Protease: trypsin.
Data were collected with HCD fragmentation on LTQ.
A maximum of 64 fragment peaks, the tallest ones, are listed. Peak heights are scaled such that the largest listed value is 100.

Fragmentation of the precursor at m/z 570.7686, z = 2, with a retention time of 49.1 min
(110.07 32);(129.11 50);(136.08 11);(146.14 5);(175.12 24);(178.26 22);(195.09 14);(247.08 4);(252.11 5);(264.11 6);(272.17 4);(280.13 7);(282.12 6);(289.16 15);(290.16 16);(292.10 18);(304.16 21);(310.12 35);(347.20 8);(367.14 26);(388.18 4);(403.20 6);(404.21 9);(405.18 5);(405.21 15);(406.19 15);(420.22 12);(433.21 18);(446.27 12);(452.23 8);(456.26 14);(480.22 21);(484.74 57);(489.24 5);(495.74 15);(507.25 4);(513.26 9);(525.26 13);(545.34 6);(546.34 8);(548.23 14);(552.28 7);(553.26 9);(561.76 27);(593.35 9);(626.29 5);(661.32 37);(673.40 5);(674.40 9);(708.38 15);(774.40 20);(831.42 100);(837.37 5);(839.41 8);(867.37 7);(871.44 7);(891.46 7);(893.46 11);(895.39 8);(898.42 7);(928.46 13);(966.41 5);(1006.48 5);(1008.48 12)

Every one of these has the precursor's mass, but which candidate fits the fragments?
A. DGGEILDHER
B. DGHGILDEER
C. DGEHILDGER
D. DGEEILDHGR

Candidate B, DGHGILDEER. b and y ion matches: 6 for A, 14 for B, 7 for C and 5 for D.

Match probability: 99%
Fragment assignments:
mz,ion
175.12,y1
304.16,y2
433.21,y3
548.23,y4
661.32,y5
774.40,y6
831.42,y7
484.74,y8^2
513.26,y9^2
310.12,b3
367.14,b4
480.22,b5
837.37,b8
966.41,b9
1008.48,y9-17
292.10,b3-18
282.12,a3
452.23,a5
561.76,parent-18^2
195.09,internal GH
252.11,internal GHG
110.07,imm H